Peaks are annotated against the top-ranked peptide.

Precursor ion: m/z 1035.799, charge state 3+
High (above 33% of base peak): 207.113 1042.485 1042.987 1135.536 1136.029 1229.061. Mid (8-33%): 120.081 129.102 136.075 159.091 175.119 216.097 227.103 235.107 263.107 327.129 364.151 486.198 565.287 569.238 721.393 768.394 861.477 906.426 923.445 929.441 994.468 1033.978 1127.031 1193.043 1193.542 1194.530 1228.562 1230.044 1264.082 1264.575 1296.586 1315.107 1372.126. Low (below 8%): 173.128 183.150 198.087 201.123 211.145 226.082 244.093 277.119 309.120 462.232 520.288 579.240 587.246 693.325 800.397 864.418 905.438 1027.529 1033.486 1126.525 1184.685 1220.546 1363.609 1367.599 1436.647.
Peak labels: 175.119 y1+, 565.287 y4+, 721.393 y5+, 923.445 y7+, 462.232 y7++, 929.441 y16++, 1042.485 y18++, 1135.536 y19++, 1193.043 y20++, 1228.562 y21++, 1264.082 y22++, 235.107 b2+, 364.151 b3+, 579.240 b5+, 905.438 y7-H2O+, 906.426 y7-NH3+, 1296.586 y11-NH3+, 1367.599 y12-NH3+, 1033.486 y18-H2O++, 1033.978 y18-NH3++, 1126.525 y19-H2O++, 1127.031 y19-NH3++, 207.113 a2+, 198.087 int(NT-H2O), 216.097 int(NT), 226.082 int(EN-H2O), 227.103 int(PE), 244.093 int(EN), 277.119 int(FE), 587.246 int(PEMQT), 120.081 Imm-F, 159.091 Imm-W, 1042.987 y18++ 13C, 1136.029 y19++ 13C, 1229.061 y21++ 13C
Proposed sequence: SFENTAADWPEMQTLAGAFDSDRWGFR [90%]
Formula: C138H193N37O44S
Calculated mass: 3104.3723 Da
Share of listed intensity explained: 72%
Bond coverage: 12 of 26
Precursor neutral mass: 3104.375 Da
Residues whose order the peaks leave open: S1-F2, N4-T5, P10-E11, M12-D20, S21-D22, W24-F26

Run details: Frag. method: HCD. Material: synthetic peptides.